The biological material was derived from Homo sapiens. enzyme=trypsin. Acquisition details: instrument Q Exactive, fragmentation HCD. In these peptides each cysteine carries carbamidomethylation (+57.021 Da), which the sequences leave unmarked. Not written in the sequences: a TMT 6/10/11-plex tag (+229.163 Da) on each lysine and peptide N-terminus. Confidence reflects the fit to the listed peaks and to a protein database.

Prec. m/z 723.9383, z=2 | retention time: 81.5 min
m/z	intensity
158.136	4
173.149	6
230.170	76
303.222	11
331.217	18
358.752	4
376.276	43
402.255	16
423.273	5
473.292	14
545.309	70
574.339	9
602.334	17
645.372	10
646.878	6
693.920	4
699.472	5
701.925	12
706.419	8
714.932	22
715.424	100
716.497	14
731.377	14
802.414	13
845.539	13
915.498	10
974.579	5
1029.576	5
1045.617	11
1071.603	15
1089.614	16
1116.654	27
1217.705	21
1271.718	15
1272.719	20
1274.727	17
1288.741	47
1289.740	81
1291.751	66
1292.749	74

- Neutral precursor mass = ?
  Result 1445.862 Da; calc: (m/z − 1.00728) × 2.

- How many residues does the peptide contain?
  Residue count: 9.

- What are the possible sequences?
  TAAEEALRK
Confidence: 0.99
Alternative assignments: none found

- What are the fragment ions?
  {"cleaved tag": 230.17, "a1": 303.22, "b1": 331.22, "y4++": 358.75, "y1": 376.28, "b2": 402.26, "y5++": 423.27, "b3": 473.29, "a4": 574.34, "b4": 602.33, "y4-NH3": 699.47, "parent-H2O++": 714.93, "parent-NH3++": 715.42, "y4": 716.50, "b5": 731.38, "b6": 802.41, "y5": 845.54, "b7": 915.50, "y6": 974.58, "y7": 1045.62, "b8": 1071.60, "y8": 1116.65}

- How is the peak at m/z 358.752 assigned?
  The identity of the m/z 358.752 peak is y4++: the last 4 residues (ALRK), charge 2+.

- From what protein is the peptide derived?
  Laminin subunit gamma-1 (LAMC1, P11047), residues 1382 to 1390.

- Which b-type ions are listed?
  b1, b2, b3, b4, b5, b6, b7 and b8.

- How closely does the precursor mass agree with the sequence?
  Using the theoretical m/z of 723.9377, one obtains an error of +0.9 ppm.